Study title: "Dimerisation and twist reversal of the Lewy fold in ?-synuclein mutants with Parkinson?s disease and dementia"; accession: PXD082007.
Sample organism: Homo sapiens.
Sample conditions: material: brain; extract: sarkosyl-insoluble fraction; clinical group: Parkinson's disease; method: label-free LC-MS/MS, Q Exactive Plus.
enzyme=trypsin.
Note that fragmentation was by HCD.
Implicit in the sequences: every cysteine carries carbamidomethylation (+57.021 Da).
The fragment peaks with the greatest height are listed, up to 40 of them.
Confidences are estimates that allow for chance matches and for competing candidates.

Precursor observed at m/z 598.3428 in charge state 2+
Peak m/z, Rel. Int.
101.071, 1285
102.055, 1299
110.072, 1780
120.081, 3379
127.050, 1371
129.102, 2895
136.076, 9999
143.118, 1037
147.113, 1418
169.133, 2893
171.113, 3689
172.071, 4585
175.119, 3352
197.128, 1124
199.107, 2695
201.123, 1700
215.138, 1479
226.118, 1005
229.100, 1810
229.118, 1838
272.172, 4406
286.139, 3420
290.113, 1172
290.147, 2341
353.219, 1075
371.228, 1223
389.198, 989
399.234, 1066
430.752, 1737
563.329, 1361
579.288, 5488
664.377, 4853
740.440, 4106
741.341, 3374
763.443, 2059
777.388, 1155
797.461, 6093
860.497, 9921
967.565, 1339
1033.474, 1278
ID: LDGLGPAQLVGR [70%] / LDGLGPAQIVGR [15%]
Measured neutral mass: 1194.671 Da
Peak labels, taking the likeliest candidate: 797.461 [y8], 740.440 [y7], 286.139 [b3], 175.119 [y1], 229.118 [b2], 201.123 [a2], 967.565 [y10], 101.071 [imm(Q)], 399.234 [y8++], 226.118 [int GPA]